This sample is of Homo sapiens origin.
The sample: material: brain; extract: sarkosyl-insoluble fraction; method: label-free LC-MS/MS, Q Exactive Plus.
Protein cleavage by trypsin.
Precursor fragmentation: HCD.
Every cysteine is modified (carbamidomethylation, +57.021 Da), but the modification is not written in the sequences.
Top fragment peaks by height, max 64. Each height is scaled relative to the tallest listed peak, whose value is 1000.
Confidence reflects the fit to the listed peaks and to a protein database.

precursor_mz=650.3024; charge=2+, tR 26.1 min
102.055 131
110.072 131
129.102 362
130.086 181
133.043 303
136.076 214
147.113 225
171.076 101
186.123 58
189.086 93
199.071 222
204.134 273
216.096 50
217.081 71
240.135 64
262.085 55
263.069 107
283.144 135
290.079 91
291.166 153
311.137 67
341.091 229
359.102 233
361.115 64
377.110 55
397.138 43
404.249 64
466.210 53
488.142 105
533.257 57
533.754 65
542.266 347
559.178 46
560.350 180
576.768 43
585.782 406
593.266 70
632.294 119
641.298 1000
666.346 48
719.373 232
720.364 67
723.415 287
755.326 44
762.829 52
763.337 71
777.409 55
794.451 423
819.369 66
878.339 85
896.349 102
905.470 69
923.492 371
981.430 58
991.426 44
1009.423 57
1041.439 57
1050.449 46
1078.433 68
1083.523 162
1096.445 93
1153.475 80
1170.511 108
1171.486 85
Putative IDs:
* ESCEAYRLSGK [almost certain]
PTMs: only the fixed ones | Formula: C53H86N16O20S | Calculated mass: 1298.5925 Da | Share of listed intensity explained: 72% | Backbone bonds with an ion: 10 of 10 | Precursor neutral mass: 1298.590 Da | Residues whose order the peaks leave open: none
Assigned peaks:
* 147.113 = y1 +K
* 204.134 = y2 +G
* 291.166 = y3 +S
* 404.249 = y4 +L
* 560.350 = y5 +R
* 723.415 = y6 +Y
* 794.451 = y7 +A
* 923.492 = y8 +E
* 1083.523 = y9 +C
* 542.266 = y9^2+
* 585.782 = y10^2+ +S
* 217.081 = b2 +ES
* 377.110 = b3 +C
* 896.349 = b7
* 129.102 = y1-18
* 130.086 = y1-17
* 186.123 = y2-18
* 533.257 = y9-18^2+
* 533.754 = y9-17^2+
* 199.071 = b2-18
* 359.102 = b3-18
* 488.142 = b4-18
* 559.178 = b5-18
* 878.339 = b7-18
* 991.426 = b8-18
* 102.055 = a1
* 189.086 = a2
* 641.298 = p-18^2+
* 262.085 = internal CE-28
* 290.079 = internal CE
* 361.115 = internal CEA
* 133.043 = imm C(cam)
* 136.076 = imm Y